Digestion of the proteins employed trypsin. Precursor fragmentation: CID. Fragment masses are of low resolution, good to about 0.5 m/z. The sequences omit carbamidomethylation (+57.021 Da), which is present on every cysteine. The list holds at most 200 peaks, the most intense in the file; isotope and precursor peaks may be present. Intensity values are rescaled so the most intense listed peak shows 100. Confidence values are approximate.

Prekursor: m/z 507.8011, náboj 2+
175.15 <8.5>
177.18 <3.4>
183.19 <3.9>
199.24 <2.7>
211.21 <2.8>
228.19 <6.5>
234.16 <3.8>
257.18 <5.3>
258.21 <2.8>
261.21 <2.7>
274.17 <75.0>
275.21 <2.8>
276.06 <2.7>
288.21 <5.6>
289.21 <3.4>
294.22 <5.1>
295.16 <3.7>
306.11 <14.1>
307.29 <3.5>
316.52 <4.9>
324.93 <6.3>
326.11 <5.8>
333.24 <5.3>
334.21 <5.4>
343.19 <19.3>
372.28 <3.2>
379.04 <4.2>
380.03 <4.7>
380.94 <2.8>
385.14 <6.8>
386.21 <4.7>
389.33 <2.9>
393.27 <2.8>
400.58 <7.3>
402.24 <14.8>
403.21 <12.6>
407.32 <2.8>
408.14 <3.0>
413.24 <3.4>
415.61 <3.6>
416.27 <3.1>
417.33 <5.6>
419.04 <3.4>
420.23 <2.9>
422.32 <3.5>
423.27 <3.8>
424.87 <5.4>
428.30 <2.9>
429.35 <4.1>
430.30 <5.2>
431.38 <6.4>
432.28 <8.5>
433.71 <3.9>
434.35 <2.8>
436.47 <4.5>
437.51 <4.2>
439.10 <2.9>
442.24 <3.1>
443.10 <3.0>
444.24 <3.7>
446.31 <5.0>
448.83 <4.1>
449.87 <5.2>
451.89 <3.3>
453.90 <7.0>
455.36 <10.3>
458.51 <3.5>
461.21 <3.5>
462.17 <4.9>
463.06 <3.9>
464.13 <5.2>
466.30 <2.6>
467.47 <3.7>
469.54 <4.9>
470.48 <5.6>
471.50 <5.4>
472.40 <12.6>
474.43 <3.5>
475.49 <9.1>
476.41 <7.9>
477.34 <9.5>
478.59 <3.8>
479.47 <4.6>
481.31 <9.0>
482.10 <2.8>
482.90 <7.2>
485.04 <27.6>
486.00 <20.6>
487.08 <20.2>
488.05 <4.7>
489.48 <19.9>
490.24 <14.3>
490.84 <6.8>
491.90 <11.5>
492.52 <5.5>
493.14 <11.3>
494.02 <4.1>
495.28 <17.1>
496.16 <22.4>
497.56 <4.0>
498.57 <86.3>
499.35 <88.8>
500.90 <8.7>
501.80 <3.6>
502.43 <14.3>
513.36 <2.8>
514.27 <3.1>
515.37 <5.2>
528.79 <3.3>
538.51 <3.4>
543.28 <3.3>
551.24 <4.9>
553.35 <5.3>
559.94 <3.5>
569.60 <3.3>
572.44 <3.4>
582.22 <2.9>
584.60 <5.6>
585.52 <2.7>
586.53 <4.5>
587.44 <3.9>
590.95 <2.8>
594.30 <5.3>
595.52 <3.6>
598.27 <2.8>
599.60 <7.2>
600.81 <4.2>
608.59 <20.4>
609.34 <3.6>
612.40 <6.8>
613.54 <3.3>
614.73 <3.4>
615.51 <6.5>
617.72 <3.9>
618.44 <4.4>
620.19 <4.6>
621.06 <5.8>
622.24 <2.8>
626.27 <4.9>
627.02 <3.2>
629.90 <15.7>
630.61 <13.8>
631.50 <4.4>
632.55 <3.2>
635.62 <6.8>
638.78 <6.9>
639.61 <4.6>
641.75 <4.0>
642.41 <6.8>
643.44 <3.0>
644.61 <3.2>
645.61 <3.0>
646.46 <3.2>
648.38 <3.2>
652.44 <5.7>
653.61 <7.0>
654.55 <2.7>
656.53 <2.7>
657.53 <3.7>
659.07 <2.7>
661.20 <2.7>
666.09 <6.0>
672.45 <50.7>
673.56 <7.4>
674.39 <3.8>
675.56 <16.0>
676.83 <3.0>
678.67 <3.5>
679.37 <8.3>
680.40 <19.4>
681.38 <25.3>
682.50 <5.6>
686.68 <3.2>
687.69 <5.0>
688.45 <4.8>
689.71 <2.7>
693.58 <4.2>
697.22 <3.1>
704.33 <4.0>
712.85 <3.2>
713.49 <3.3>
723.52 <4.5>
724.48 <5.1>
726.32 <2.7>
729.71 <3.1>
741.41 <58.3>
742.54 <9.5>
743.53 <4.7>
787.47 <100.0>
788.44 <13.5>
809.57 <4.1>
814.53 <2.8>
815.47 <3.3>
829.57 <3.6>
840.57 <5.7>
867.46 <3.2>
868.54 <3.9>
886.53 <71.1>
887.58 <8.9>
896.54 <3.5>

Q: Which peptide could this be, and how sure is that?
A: KVDGIVEVR [99%]

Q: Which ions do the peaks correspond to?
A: 175.15 y1 | 211.21 b2-NH3 | 228.19 b2 | 274.17 y2 | 343.19 b3 | 403.21 y3 | 495.28 b5-H2O | 498.57 p-H2O^2+ | 502.43 y4 | 513.36 b5 | 612.40 b6 | 613.54 b6 iso1 | 672.45 y6 | 673.56 y6 iso1 | 741.41 b7 | 742.54 b7 iso1 | 787.47 y7 | 788.44 y7 iso1 | 886.53 y8 | 887.58 y8 iso1

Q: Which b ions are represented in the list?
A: b2, b3, b5, b6 and b7.